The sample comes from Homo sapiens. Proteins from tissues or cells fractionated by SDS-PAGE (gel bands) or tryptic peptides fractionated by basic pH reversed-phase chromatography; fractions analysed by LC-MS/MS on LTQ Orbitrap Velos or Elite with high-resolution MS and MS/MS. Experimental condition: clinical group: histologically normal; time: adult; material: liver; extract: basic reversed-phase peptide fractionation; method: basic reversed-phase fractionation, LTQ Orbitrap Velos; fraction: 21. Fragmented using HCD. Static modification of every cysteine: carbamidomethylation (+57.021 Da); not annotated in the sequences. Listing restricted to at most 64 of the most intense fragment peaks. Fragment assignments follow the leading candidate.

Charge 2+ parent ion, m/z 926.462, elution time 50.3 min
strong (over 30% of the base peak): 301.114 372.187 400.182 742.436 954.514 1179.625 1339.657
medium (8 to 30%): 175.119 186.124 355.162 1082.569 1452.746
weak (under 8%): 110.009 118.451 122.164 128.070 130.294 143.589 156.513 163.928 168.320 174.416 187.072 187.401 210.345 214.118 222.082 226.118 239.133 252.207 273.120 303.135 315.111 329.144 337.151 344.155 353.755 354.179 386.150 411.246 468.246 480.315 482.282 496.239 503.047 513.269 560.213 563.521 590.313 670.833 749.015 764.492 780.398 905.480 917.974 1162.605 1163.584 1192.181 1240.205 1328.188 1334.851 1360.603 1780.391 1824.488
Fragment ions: 175.119: y1; 411.246: y3; 482.282: y4; 742.436: y6; 954.514: y8; 1082.569: y10; 1179.625: y11; 590.313: y11²⁺; 1339.657: y12; 1452.746: y13; 187.072: b2; 301.114: b3; 400.182: b4; 513.269: b5; 1162.605: y11-NH3; 496.239: b5-NH3; 273.120: a3; 372.187: a4; 186.124: int NV-CO; 214.118: int NV; 226.118: int PGA; 315.111: int CPG; 329.144: int DNV; 386.150: int CPGA
Shortlist:
- ADNVICPGAPDFLAHVR - 99%
Matched intensity: 75%; Taxon: Homo sapiens; Measured neutral mass: 1850.909 Da